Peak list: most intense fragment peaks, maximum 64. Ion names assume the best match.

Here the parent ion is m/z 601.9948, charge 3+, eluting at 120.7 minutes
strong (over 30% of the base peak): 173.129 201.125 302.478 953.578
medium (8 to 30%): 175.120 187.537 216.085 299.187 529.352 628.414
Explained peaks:
ion	m/z
y(1)	175.120
y(5)	529.352
y(6)	628.414
y(9)	953.578
b(2)	201.125
a(2)	173.129
Proposed peptide: SILDSGFMPEVVVAIAR (90%)
PTMs: none; Elemental formula: C81H134N20O24S; Precursor mass error: +1.4 ppm; Explained intensity: 71%; Backbone bonds with an ion: 5 of 16; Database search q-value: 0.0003; Order taken from the database: S1-I2, L3-M8, P9-V11, V13-A16

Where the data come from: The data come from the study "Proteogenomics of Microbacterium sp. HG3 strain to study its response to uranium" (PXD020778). Species sampled: Microbacterium sp. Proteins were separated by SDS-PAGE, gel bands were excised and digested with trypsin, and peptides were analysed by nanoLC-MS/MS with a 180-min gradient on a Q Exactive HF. The sample: strain: HG3. Digest: trypsin. Measurements were performed with Q Exactive HF as the instrument.